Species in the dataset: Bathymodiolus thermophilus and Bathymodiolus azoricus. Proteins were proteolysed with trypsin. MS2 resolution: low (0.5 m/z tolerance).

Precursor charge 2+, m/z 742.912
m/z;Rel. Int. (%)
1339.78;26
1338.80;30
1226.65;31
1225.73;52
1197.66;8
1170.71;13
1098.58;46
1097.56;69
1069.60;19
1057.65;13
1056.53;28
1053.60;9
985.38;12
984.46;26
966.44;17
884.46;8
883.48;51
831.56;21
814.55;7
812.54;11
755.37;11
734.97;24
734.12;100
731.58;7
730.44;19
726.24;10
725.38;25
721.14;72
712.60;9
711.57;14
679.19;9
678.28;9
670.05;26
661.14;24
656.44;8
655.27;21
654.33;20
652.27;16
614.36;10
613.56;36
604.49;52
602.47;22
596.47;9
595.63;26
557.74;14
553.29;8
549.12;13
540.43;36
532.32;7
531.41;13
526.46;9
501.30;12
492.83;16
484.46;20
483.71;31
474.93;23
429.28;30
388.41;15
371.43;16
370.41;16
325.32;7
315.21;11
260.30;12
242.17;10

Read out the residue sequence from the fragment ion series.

Taking the precursor at m/z 742.912 with its charge of 2+, we get a neutral mass of 1483.809 Da.

y series read C-terminus first; origin at water plus a proton (19.018):
y2 260.30: +241.28 = possibly K/Q + L/I (order not shown)
y3 388.41: +128.11 = K/Q
y4 501.30: +112.89 = L/I
y5 602.47: +101.17 = T
y? 730.44: +127.97 = possibly K/Q, or A + G (order not shown)
y? 831.56: +101.12 = T
y? 1056.53: +224.97 = possibly K/Q + P (order not shown)
y? 1170.71: +114.18 = N
Beyond the last y ion, up to the whole peptide (MH+): 314.11 = possibly K/Q + W (order not shown)

Series: b; read from: N-terminus; start: a proton (1.007):
b? 315.21: +314.20 = possibly K/Q + W (order not shown)
b? 429.28: +114.07 = N
b? 526.46: +97.18 = P
b? 654.33: +127.87 = K/Q
b? 755.37: +101.04 = T
b? 812.54: +57.17 = G
b? 883.48: +70.94 = A
b? 984.46: +100.98 = T
b? 1097.56: +113.10 = L/I
b? 1225.73: +128.17 = K/Q
b? 1338.80: +113.07 = L/I
Last b ion to whole peptide (MH+, less water): 128.01 = K/Q

That gives <gap 314.20>NP(K/Q)TGATL(K/Q)L(K/Q); these steps do not settle the rest. Any L could be I.

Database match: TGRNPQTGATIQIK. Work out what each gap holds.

The gap of 314.20 is TGR, calculated 314.170.
Its calculated mass is 1483.811 Da, and the precursor gives 1483.809.

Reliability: 99%
Ion assignments: 242.17 (y2-H2O) | 260.30 (y2) | 315.21 (b3) | 388.41 (y3) | 429.28 (b4) | 492.83 (b10^2+) | 501.30 (y4) | 526.46 (b5) | 602.47 (y5) | 613.56 (b12^2+) | 654.33 (b6) | 670.05 (b13^2+) | 730.44 (y7) | 731.58 (y7 M+1) | 734.12 (prec-H2O^2+) | 755.37 (b7) | 812.54 (b8) | 814.55 (y8-NH3) | 831.56 (y8) | 883.48 (b9) | 884.46 (b9 M+1) | 966.44 (b10-H2O) | 984.46 (b10) | 985.38 (b10 M+1) | 1056.53 (y10) | 1057.65 (y10 M+1) | 1069.60 (a11) | 1097.56 (b11) | 1098.58 (b11 M+1) | 1170.71 (y11) | 1197.66 (a12) | 1225.73 (b12) | 1226.65 (b12 M+1) | 1338.80 (b13) | 1339.78 (b13 M+1)